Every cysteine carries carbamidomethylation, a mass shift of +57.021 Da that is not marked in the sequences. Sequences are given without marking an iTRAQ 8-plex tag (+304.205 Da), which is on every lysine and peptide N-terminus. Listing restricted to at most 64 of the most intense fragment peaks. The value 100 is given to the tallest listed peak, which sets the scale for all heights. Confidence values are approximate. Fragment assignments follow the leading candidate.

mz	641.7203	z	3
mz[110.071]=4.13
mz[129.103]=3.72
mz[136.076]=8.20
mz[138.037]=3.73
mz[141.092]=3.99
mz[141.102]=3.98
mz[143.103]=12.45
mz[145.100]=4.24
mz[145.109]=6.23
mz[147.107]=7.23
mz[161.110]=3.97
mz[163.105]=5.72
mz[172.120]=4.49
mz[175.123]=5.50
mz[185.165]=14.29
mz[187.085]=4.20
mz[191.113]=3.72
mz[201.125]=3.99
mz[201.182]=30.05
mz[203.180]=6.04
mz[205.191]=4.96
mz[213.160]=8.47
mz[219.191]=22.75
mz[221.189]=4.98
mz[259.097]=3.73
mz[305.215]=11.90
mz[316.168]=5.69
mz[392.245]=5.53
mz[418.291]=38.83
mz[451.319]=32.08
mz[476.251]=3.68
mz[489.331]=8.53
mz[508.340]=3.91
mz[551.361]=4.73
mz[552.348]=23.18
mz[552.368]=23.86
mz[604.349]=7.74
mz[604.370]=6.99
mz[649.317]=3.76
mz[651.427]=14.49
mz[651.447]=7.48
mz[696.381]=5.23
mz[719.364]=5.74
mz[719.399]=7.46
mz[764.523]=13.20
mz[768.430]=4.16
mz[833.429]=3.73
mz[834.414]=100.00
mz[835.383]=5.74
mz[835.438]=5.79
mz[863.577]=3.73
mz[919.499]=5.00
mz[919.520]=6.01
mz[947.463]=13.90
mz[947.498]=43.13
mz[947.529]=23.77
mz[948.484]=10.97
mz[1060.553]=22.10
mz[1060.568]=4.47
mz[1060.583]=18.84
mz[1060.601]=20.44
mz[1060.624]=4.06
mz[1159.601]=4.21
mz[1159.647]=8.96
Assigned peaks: 185.165 is internal LV-CO, 201.125 is internal VT, 213.160 is internal LV, 305.215 is whole tag, 418.291 is b1+, 451.319 is y1+, 489.331 is b2+, 552.368 is y2+, 604.370 is b3+, 651.427 is y3+, 719.399 is b4+, 764.523 is y4+, 834.414 is b5+, 863.577 is y5+, 919.499 is a6+, 947.498 is b6+, 1060.583 is b7+, 1159.647 is b8+
Peptide call: LADDDLLVLVTK
Confidence in the match: 99%
Alternatives: n/a
Modifications: only the fixed ones
Backbone bonds with an ion: 11 of 11
Organism: Arachis hypogaea
Neutral mass: 1922.139 Da
Order not fixed by the main ion series: none

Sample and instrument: Sample from Arachis hypogaea. Experimental condition: run type: fraction series; material: shell; extract: high-pH reversed-phase peptide fraction; itraq channels: mixed treatment conditions. The digestion used trypsin. Analysis was carried out on TripleTOF 5600.